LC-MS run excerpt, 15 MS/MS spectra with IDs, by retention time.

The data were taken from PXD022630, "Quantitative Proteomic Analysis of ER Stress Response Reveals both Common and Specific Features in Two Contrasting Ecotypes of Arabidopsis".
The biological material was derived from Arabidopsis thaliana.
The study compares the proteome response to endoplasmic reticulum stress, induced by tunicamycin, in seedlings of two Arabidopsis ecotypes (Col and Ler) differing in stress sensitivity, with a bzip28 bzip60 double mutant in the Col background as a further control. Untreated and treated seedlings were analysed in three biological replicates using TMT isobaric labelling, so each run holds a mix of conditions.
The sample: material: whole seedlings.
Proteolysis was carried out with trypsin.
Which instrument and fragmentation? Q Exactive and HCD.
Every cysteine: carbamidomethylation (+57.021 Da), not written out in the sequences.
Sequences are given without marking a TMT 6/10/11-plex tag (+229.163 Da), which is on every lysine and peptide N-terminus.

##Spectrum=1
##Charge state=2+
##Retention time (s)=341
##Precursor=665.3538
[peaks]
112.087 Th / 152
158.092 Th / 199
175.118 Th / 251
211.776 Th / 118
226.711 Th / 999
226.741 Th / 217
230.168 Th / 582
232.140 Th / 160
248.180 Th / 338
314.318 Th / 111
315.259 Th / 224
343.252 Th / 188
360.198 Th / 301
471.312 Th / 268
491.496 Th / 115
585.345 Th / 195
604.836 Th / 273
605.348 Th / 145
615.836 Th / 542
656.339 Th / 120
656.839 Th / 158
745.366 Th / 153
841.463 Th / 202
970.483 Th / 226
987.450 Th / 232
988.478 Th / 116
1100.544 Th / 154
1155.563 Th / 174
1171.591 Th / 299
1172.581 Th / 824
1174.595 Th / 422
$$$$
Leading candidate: LQNQQEQGR
Certainty: secure
Modifications: only the fixed ones
Molecular formula: C51[13C]4H93N18[15N]O19
Monoisotopic mass: 1328.7000 Da
Precursor error: -5.2 ppm
Fragment assignments: 230.168 (tag ion), 360.198 (y3), 471.312 (b2), 175.118 (y1), 987.450 (y8), 970.483 (b6), 315.259 (a1), 841.463 (b5), 158.092 (y1-17), 585.345 (b3), 343.252 (b1), 1155.563 (b8), 232.140 (y2), 656.839 (p-17(2+)), 745.366 (y6), 112.087 (immonium R-17), 656.339 (p-18(2+))

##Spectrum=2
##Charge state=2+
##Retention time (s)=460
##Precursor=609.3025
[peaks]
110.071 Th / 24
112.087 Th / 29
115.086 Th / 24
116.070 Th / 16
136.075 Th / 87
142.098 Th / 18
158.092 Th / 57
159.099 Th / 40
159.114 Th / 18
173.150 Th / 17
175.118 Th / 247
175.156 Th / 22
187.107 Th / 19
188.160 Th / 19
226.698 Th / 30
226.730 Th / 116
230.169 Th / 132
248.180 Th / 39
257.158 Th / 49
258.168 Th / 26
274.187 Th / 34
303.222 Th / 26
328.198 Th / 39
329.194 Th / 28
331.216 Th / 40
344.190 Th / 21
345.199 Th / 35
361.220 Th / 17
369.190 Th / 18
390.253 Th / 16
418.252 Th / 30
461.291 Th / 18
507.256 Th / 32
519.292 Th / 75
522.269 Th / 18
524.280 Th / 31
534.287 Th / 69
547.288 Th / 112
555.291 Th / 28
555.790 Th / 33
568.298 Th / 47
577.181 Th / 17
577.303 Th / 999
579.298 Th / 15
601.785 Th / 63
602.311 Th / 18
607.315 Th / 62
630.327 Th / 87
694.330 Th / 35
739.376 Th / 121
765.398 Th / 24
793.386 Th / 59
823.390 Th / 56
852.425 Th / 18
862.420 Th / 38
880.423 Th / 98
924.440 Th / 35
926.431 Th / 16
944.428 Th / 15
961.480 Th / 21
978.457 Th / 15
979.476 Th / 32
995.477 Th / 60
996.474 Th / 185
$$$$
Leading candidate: TSEM(ox)YSVR
Certainty: secure
Modifications: oxidation on M4
Molecular formula: C48[13C]4H85N12[15N]O18S
Monoisotopic mass: 1216.5961 Da
Precursor error: -4.6 ppm
Fragment assignments: 577.303 (p-64(2+)), 175.118 (y1), 230.169 (tag ion), 547.288 (b3), 880.423 (b6-64), 136.075 (immonium Y), 630.327 (b4-64), 519.292 (a3), 607.315 (y5-64), 793.386 (b5-64), 158.092 (y1-17), 823.390 (y7-64), 257.158 (y2-17), 331.216 (b1), 694.330 (b4), 274.187 (y2), 507.256 (y4-17), 524.280 (y4), 418.252 (b2), 112.087 (immonium R-17), 303.222 (a1), 344.190 (y3-17), 361.220 (y3), 390.253 (a2), 926.431 (b6-18), 944.428 (b6)

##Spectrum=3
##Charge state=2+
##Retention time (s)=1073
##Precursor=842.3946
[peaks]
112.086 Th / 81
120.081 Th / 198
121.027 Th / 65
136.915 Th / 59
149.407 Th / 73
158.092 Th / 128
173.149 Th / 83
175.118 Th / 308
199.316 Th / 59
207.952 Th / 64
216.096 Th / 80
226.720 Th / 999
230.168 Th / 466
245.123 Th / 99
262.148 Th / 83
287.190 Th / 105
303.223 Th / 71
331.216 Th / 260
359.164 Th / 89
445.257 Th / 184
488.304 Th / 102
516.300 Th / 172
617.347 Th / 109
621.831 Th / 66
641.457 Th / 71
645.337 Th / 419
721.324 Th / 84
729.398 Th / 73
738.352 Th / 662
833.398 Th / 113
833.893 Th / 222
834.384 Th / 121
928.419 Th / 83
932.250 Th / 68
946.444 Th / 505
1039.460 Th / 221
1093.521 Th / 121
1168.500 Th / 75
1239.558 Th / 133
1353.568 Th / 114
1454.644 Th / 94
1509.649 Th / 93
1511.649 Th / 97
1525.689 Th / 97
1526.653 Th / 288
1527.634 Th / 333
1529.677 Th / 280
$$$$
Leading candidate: TNAEWDFNTNSR
Certainty: secure
Modifications: only the fixed ones
Molecular formula: C69[13C]4H107N20[15N]O25
Monoisotopic mass: 1682.7852 Da
Precursor error: -6.2 ppm
Fragment assignments: 738.352 (y6), 946.444 (b6), 230.168 (tag ion), 645.337 (b4), 175.118 (y1), 331.216 (b1), 833.893 (p-17(2+)), 1039.460 (y8), 120.081 (immonium F), 445.257 (b2), 516.300 (b3), 1239.558 (y10), 158.092 (y1-17), 1093.521 (b7), 834.384 (p-17(2+) 13C), 1353.568 (y11), 833.398 (p-18(2+)), 617.347 (a4), 488.304 (a3), 245.123 (y2-17), 1509.649 (b11), 359.164 (y3-17), 721.324 (y6-17), 928.419 (b6-18), 262.148 (y2), 112.086 (immonium R-17), 216.096 (internal NT), 1168.500 (y9), 303.223 (a1)

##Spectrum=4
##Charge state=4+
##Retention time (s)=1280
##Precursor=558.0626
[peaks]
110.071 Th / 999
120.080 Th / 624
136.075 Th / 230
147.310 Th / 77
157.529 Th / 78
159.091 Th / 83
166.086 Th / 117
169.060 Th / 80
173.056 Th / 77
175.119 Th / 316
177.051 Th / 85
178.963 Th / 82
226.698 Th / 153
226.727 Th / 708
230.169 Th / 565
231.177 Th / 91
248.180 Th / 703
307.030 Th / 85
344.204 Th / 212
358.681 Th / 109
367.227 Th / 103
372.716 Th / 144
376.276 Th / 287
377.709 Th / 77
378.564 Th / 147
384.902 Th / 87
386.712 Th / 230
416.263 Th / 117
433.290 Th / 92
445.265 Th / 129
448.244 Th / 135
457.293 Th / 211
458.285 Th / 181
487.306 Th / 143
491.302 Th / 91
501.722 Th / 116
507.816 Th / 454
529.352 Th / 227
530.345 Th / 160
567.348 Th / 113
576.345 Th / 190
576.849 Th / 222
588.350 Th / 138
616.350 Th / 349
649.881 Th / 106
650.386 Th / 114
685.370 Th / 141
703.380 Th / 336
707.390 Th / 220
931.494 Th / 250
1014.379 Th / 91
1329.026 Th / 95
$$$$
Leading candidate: SVAESIDFHTIGNKPR
Certainty: secure
Modifications: only the fixed ones
Molecular formula: C93[13C]8H163N25[15N]2O29
Monoisotopic mass: 2228.2319 Da
Precursor error: -4.8 ppm
Fragment assignments: 110.071 (immonium H), 120.080 (immonium F), 230.169 (tag ion), 507.816 (y7(2+)), 616.350 (b4), 703.380 (b5), 175.119 (y1), 931.494 (b7), 576.849 (y8(2+) 13C), 707.390 (y10(2+)), 457.293 (y6(2+)), 576.345 (y8(2+)), 487.306 (b3), 685.370 (b5-18), 588.350 (a4), 650.386 (y9(2+) 13C), 649.881 (y9(2+))

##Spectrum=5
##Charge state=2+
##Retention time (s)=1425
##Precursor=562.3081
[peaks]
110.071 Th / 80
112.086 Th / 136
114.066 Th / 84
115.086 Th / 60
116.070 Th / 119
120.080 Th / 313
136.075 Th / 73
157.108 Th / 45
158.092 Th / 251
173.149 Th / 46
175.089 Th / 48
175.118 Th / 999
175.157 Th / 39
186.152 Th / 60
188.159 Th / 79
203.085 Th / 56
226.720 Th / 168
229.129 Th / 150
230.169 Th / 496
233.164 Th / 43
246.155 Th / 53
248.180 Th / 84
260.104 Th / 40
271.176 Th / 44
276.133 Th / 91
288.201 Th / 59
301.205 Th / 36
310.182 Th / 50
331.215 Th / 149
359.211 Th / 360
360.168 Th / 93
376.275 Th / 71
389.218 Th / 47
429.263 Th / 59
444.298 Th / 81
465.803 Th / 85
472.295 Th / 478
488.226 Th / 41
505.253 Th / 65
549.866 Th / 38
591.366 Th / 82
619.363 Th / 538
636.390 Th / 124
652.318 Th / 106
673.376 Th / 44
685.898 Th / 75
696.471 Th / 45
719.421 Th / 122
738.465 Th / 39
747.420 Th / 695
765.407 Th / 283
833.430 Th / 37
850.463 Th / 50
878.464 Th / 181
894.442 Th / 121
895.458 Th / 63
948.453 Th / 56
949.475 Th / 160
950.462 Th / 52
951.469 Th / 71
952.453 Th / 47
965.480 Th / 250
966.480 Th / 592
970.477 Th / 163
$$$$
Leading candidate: ELFQMAR
Certainty: secure
Modifications: only the fixed ones
Molecular formula: C47[13C]4H83N12[15N]O13S
Monoisotopic mass: 1122.6059 Da
Precursor error: -3.7 ppm
Fragment assignments: 175.118 (y1), 747.420 (b4), 619.363 (b3), 230.169 (tag ion), 472.295 (b2), 359.211 (b1), 120.080 (immonium F), 765.407 (y6), 158.092 (y1-17), 878.464 (b5), 229.129 (y2-17), 331.215 (a1), 112.086 (immonium R-17), 719.421 (a4), 652.318 (y5), 360.168 (y3-17), 276.133 (internal FQ), 591.366 (a3), 444.298 (a2), 505.253 (y4), 203.085 (internal MA), 246.155 (y2), 850.463 (a5), 175.089 (internal MA-28), 389.218 (internal LFQ), 157.108 (y1-18), 488.226 (y4-17), 260.104 (internal QM)

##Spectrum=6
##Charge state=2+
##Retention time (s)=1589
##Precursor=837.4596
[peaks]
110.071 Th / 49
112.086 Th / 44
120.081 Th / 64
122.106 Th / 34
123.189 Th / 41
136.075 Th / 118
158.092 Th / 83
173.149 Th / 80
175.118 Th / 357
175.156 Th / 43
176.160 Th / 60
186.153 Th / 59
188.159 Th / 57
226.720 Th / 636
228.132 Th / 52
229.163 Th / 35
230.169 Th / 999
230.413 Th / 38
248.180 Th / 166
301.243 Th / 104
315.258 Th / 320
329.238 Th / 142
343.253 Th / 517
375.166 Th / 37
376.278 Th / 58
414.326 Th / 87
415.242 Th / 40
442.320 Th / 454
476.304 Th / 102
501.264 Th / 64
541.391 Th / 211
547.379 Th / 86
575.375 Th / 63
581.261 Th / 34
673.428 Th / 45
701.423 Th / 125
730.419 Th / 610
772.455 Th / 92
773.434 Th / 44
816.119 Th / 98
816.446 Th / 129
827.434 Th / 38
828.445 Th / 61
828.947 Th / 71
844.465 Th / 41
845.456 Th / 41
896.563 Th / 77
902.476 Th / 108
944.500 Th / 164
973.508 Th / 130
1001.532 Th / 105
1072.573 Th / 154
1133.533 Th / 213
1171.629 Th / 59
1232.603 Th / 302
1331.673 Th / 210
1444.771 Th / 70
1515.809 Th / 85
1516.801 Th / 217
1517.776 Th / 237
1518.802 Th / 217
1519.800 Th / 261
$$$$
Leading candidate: LVVCAGDGAVQSLR
Certainty: secure
Modifications: only the fixed ones
Molecular formula: C68[13C]4H125N20[15N]O22S
Monoisotopic mass: 1672.9133 Da
Precursor error: -5.2 ppm
Fragment assignments: 230.169 (tag ion), 730.419 (y7), 343.253 (b1), 442.320 (b2), 175.118 (y1), 315.258 (a1), 1232.603 (y12), 1133.533 (y11), 541.391 (b3), 1331.673 (y13), 944.500 (b7), 1072.573 (b9), 973.508 (y10), 701.423 (b4), 902.476 (y9), 1001.532 (b8), 772.455 (b5), 414.326 (a2), 158.092 (y1-17), 828.947 (p-17(2+)), 828.445 (p-18(2+)), 1171.629 (b10), 228.132 (internal VQ), 673.428 (a4), 112.086 (immonium R-17), 845.456 (y8), 827.434 (y8-18)

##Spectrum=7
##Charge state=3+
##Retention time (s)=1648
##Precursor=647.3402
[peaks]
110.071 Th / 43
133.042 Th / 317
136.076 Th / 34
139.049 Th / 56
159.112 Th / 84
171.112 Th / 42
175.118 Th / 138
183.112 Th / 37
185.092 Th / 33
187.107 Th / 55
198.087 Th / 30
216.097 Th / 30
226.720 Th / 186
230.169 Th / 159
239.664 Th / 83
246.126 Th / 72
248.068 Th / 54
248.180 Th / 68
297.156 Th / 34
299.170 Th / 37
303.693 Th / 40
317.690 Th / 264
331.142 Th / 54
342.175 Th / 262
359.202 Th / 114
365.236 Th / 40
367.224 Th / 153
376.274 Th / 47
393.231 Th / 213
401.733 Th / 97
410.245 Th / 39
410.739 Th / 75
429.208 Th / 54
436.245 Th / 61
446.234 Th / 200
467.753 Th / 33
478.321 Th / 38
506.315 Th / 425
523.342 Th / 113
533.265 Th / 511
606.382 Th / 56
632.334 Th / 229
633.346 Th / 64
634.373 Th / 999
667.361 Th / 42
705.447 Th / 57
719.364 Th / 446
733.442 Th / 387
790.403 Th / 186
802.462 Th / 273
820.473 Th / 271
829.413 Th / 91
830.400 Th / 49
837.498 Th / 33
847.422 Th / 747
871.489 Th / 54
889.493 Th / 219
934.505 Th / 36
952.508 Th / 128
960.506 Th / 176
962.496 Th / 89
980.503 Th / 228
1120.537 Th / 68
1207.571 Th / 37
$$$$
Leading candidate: YIQVSCLGASVSSPSR
Certainty: secure
Modifications: only the fixed ones
Molecular formula: C80[13C]4H139N22[15N]O27S
Monoisotopic mass: 1939.0036 Da
Precursor error: -2.5 ppm
From protein: NADH dehydrogenase [ubiquinone] 1 alpha subcomplex subunit 9, mitochondrial (At2g20360, Q9SK66)
Protein positions: 180-195
Fragment assignments: 634.373 (b3), 847.422 (y9), 533.265 (y5), 719.364 (y7), 506.315 (b2), 733.442 (b4), 133.042 (immonium C(cam)), 802.462 (b5-18), 820.473 (b5), 342.175 (y3-17), 632.334 (y6), 980.503 (b6), 393.231 (b1), 446.234 (y4), 790.403 (y8), 960.506 (y10), 230.169 (tag ion), 175.118 (y1), 952.508 (a6), 359.202 (y3), 829.413 (y9-18), 962.496 (b6-18), 159.112 (internal VS-28), 1120.537 (y11), 633.346 (y6 13C), 705.447 (a4), 606.382 (a3), 187.107 (internal VS), 331.142 (internal CLG), 429.208 (y4-17), 248.068 (internal SC), 830.400 (y9-17), 171.112 (internal LG), 365.236 (a1), 478.321 (a2), 1207.571 (y12), 136.076 (immonium Y), 185.092 (internal SP), 216.097 (internal GAS), 198.087 (internal GAS-18)

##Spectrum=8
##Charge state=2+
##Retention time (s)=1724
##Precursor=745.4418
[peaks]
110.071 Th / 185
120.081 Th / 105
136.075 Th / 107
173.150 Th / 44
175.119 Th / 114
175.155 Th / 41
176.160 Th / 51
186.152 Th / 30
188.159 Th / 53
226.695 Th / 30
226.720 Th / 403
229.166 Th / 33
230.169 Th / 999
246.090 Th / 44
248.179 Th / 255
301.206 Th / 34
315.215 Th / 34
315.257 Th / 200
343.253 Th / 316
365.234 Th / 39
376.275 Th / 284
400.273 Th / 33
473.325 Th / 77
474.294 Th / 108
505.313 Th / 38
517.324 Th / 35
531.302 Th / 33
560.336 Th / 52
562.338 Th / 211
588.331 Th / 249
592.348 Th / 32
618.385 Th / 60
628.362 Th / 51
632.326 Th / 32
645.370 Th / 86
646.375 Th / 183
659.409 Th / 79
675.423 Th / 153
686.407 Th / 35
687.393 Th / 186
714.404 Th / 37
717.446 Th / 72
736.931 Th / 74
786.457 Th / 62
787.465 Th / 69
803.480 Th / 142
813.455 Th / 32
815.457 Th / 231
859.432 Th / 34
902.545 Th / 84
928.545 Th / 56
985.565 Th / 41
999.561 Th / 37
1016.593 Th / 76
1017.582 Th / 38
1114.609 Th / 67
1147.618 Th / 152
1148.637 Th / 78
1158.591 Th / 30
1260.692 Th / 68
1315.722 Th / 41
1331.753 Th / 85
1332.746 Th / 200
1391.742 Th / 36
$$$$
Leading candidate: IMNVQLGEK
Certainty: secure
Modifications: only the fixed ones
Molecular formula: C60[13C]8H118N14[15N]2O18S
Monoisotopic mass: 1488.8740 Da
Precursor error: -3.3 ppm
Fragment assignments: 230.169 (tag ion), 343.253 (b1), 376.275 (y1), 588.331 (b3), 815.457 (b5), 562.338 (y3), 315.257 (a1), 687.393 (b4), 675.423 (y4), 1147.618 (y8), 803.480 (y5), 474.294 (b2), 902.545 (y6), 659.409 (a4), 1148.637 (y8 13C), 1016.593 (y7), 736.931 (p-17(2+)), 787.465 (a5), 1114.609 (b8), 786.457 (y5-17), 928.545 (b6), 560.336 (a3), 246.090 (internal MN), 985.565 (b7), 505.313 (y2), 1017.582 (y7 13C), 999.561 (y7-17)

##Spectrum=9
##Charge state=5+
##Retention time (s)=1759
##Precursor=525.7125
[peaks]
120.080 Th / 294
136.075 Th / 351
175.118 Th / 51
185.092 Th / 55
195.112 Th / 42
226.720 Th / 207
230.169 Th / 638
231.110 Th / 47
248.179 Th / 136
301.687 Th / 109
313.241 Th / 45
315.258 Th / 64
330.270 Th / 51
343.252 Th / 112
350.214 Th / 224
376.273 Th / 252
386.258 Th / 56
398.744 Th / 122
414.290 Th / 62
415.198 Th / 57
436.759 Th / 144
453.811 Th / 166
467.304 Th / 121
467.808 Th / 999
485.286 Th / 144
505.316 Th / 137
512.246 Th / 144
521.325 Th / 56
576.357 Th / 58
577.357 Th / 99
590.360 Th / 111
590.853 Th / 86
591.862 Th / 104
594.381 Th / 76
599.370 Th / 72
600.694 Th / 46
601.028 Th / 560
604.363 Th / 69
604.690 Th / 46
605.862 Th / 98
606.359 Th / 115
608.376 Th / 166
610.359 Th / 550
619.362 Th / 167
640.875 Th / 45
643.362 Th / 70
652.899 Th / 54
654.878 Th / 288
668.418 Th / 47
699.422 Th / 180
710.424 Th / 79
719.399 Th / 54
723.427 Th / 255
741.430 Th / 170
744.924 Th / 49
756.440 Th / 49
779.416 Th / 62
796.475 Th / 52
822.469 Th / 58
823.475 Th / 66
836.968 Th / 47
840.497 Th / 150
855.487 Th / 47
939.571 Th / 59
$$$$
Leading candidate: LFEPRPPLEYKPPPEK
Certainty: secure
Modifications: only the fixed ones
Molecular formula: C117[13C]12H201N24[15N]3O30
Monoisotopic mass: 2623.5346 Da
Precursor error: -3.2 ppm
Fragment assignments: 230.169 (tag ion), 610.359 (b11(3+)), 136.075 (immonium Y), 120.080 (immonium F), 654.878 (b9(2+)), 723.427 (y8(2+)), 376.273 (y1), 350.214 (y4(2+)), 699.422 (y4), 619.362 (b3), 436.759 (b5(2+)), 485.286 (b6(2+)), 505.316 (y2), 398.744 (y5(2+)), 343.252 (b1), 590.360 (b8(2+)), 301.687 (y3(2+)), 590.853 (b8(2+) 13C), 315.258 (a1), 521.325 (internal YK), 796.475 (y5), 855.487 (b5-17), 195.112 (internal PP)

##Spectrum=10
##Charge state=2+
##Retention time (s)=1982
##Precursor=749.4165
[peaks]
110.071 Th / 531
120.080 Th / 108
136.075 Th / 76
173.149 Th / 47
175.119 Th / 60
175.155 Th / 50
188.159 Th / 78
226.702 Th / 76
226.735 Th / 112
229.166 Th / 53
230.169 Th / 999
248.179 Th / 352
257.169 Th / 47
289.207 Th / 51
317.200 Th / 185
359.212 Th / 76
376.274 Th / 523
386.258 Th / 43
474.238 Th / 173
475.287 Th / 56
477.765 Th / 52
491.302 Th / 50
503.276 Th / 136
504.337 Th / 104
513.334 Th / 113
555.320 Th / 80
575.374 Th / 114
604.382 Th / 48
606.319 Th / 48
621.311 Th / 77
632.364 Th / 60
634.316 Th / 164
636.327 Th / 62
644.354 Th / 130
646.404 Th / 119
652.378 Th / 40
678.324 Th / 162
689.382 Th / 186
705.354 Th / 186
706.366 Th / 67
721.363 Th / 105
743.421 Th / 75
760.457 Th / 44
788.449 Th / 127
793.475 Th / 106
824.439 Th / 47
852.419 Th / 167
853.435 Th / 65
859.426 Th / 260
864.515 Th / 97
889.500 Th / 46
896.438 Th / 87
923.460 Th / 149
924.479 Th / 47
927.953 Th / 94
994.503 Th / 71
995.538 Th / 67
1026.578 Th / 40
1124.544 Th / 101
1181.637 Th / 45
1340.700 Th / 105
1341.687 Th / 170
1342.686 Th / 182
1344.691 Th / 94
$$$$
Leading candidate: SWMAFAAQK
Certainty: secure
Modifications: only the fixed ones
Molecular formula: C64[13C]8H110N14[15N]2O16S
Monoisotopic mass: 1496.8216 Da
Precursor error: -2.1 ppm
From protein: 5-methyltetrahydropteroyltriglutamate--homocysteine S-methyltransferase (AXX17_At5g17640, A0A178UNW3)
Protein positions: 349-357
Fragment assignments: 230.169 (tag ion), 376.274 (y1), 705.354 (b4), 317.200 (b1), 852.419 (b5), 634.316 (b3), 923.460 (b6), 503.276 (b2), 646.404 (y4), 575.374 (y3), 120.080 (immonium F), 793.475 (y5), 504.337 (y2), 864.515 (y6), 994.503 (b7), 995.538 (y7), 706.366 (b4 13C), 853.435 (b5 13C), 475.287 (a2), 289.207 (a1), 606.319 (a3), 824.439 (a5), 924.479 (b6 13C), 1181.637 (y8)

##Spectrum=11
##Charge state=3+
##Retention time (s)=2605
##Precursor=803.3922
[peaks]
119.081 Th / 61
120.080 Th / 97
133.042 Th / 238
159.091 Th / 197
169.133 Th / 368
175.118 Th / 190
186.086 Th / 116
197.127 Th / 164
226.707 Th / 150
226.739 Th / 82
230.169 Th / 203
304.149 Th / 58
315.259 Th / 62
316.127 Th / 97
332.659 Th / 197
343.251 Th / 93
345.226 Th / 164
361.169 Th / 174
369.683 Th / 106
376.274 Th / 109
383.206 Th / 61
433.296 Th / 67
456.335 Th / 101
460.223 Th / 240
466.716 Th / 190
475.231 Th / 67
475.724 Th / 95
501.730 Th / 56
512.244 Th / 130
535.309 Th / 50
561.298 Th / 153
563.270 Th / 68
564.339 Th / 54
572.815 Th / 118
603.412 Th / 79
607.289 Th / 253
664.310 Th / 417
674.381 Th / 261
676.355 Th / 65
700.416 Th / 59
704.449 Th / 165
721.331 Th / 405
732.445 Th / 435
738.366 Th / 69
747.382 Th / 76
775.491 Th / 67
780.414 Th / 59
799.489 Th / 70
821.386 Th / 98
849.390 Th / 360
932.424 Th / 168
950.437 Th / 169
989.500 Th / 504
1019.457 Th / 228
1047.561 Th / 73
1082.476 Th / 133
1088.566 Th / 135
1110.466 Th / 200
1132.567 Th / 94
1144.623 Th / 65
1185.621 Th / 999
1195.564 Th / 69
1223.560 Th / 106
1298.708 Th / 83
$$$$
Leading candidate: DDFGGQTCLPVWELSEGIR
Certainty: secure
Modifications: only the fixed ones
Molecular formula: C103[13C]4H163N26[15N]O34S
Monoisotopic mass: 2407.1681 Da
Precursor error: -5.5 ppm
Fragment assignments: 1185.621 (y10), 989.500 (y8), 664.310 (b4), 721.331 (b5), 169.133 (internal PV-28), 849.390 (b6), 674.381 (y6), 607.289 (b3), 460.223 (b2), 133.042 (immonium C(cam)), 230.169 (tag ion), 1110.466 (b8), 159.091 (immonium W), 175.118 (y1), 950.437 (b7), 932.424 (b7-18), 345.226 (y3), 197.127 (internal PV), 561.298 (y5), 1088.566 (y9), 1082.476 (a8), 512.244 (internal PVWE), 186.086 (internal GQ), 1223.560 (b9), 821.386 (a6), 120.080 (immonium F), 316.127 (internal WE), 1298.708 (y11), 1195.564 (a9), 383.206 (internal PVW)

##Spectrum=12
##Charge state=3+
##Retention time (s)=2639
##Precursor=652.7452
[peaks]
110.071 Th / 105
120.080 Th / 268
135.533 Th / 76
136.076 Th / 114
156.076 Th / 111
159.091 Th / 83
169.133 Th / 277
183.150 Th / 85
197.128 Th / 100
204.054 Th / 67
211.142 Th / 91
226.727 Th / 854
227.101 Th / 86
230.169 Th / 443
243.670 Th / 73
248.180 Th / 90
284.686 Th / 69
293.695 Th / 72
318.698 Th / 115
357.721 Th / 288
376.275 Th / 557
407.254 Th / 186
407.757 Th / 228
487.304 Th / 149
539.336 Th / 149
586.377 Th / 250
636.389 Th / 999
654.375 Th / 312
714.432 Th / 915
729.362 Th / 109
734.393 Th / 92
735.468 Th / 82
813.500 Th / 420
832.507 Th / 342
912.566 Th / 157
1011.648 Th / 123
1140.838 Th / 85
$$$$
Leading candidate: VASVQVVVIPVPYK
Certainty: secure
Modifications: only the fixed ones
Molecular formula: C88[13C]8H160N18[15N]2O22
Monoisotopic mass: 1955.2225 Da
Precursor error: -4.5 ppm
Fragment assignments: 636.389 (y3), 714.432 (b5), 376.275 (y1), 230.169 (tag ion), 813.500 (b6), 832.507 (y5), 169.133 (internal PV-28), 586.377 (b4), 912.566 (b7), 487.304 (b3), 539.336 (y2), 318.698 (y3(2+)), 136.076 (immonium Y), 197.128 (internal PV), 211.142 (internal IP), 183.150 (internal IP-28)

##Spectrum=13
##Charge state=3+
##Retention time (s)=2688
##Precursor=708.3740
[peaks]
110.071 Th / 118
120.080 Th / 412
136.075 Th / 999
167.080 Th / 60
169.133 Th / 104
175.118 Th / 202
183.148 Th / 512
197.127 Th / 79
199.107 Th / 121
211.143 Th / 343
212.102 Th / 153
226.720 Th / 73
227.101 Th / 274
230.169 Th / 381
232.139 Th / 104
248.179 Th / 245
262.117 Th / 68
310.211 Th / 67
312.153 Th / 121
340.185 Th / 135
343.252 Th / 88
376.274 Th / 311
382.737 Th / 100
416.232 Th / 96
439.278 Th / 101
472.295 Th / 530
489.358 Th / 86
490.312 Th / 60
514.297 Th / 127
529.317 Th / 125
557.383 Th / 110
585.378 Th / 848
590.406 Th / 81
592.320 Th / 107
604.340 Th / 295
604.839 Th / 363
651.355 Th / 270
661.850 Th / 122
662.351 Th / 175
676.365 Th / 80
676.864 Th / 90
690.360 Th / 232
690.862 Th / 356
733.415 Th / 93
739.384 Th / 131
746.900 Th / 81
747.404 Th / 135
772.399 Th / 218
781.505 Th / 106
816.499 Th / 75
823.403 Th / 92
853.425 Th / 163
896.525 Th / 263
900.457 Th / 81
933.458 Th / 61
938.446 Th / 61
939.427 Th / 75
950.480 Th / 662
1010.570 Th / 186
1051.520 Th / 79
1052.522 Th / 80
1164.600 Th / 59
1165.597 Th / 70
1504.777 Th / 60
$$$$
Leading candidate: LEIPVDNYPNFNFVGR
Certainty: secure
Modifications: only the fixed ones
Molecular formula: C96[13C]4H148N23[15N]O27
Monoisotopic mass: 2122.1050 Da
Precursor error: -2.3 ppm
Fragment assignments: 136.075 (immonium Y), 585.378 (b3), 950.480 (y8), 472.295 (b2), 183.148 (internal IP-28), 120.080 (immonium F), 230.169 (tag ion), 211.143 (internal IP), 896.525 (b6), 175.118 (y1), 1010.570 (b7), 853.425 (y7), 212.102 (internal PN), 340.185 (internal EIP), 739.384 (y6), 312.153 (internal PVD), 557.383 (a3), 592.320 (y5), 781.505 (b5), 232.139 (y2), 169.133 (internal PV-28), 343.252 (b1), 197.127 (internal PV), 262.117 (internal NF), 310.211 (internal IPV), 933.458 (y8-17)

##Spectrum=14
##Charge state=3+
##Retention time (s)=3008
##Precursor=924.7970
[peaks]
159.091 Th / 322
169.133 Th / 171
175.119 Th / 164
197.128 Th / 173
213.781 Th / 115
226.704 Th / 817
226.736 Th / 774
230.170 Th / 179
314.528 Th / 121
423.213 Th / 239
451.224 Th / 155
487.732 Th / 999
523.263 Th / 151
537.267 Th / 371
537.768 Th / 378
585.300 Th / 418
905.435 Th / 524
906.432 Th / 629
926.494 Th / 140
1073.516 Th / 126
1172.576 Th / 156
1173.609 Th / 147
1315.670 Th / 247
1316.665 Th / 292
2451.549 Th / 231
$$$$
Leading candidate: SHMPYEVVWVPVVDPIEDFER
Certainty: probable
Modifications: only the fixed ones
Molecular formula: C126[13C]4H191N28[15N]O36S
Monoisotopic mass: 2771.3832 Da
Precursor error: -5.0 ppm
Fragment assignments: 487.732 (b6(2+)), 905.435 (y7), 585.300 (b3), 537.768 (b7(2+) 13C), 537.267 (b7(2+)), 159.091 (immonium W), 1316.665 (y11 13C), 1315.670 (y11), 423.213 (b5(2+)), 230.170 (tag ion), 197.128 (internal VP), 169.133 (internal VP-28), 175.119 (y1), 451.224 (y3), 1073.516 (b7)

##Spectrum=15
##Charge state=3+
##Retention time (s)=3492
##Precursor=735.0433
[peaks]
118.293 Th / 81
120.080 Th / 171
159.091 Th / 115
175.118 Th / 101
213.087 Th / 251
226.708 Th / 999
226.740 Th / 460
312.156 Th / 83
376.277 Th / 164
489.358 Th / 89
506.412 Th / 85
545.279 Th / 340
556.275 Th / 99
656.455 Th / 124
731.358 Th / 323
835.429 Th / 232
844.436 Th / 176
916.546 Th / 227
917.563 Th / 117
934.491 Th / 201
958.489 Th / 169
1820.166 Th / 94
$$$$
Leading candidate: AEDWLNPDVVLEAFEAR
Certainty: probable
Modifications: only the fixed ones
Molecular formula: C97[13C]4H152N23[15N]O31
Monoisotopic mass: 2202.1160 Da
Precursor error: -3.6 ppm
Fragment assignments: 545.279 (b3), 731.358 (b4), 835.429 (y7), 934.491 (y8), 844.436 (b5), 120.080 (immonium F), 958.489 (b6), 159.091 (immonium W), 175.118 (y1), 312.156 (internal PDV)